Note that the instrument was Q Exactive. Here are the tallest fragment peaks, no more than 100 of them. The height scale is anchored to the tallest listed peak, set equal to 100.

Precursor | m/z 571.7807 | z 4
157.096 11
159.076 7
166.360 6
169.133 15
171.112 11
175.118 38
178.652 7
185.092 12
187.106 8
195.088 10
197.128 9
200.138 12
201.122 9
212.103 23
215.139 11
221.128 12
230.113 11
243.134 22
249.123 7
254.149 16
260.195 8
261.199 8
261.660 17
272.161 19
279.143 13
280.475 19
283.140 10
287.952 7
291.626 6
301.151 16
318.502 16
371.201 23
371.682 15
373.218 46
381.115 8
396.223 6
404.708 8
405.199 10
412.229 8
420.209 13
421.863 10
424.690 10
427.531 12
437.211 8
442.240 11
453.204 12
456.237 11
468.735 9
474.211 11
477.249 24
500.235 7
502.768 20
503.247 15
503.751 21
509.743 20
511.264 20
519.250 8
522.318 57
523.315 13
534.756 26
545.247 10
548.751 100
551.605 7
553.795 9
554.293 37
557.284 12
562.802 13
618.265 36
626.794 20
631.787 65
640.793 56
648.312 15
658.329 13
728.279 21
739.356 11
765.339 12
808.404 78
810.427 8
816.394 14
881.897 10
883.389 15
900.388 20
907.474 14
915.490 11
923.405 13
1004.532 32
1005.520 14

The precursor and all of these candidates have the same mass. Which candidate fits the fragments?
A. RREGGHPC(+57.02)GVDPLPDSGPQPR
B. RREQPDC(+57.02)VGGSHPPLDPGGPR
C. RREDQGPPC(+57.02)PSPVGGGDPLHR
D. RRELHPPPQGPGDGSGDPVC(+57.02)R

Result: C, RREDQGPPC(+57.02)PSPVGGGDPLHR. Compare the matched b and y ions: 4 for A, 5 for B, 18 for C and 3 for D.

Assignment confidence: 0.99
Fragment matches:
| m/z | ion |
|---|---|
| 175.118 | y1 |
| 522.318 | y4 |
| 261.660 | y4++ |
| 808.404 | y8 |
| 404.708 | y8++ |
| 907.474 | y9 |
| 1004.532 | y10 |
| 502.768 | y10++ |
| 557.284 | b4 |
| 279.143 | b4++ |
| 371.682 | b6++ |
| 420.209 | b7++ |
| 280.475 | b7+++ |
| 468.735 | b8++ |
| 548.751 | b9++ |
| 640.793 | b11++ |
| 427.531 | b11+++ |
| 881.897 | b17++ |
| 631.787 | b11-H2O++ |
| 157.096 | internal VG |
| 169.133 | internal PV-CO |
| 185.092 | internal PS |
| 197.128 | internal PV |
| 254.149 | internal PVG |
| 283.140 | internal QGP |
| 523.315 | y4 isotope |
| 1005.520 | y10 isotope |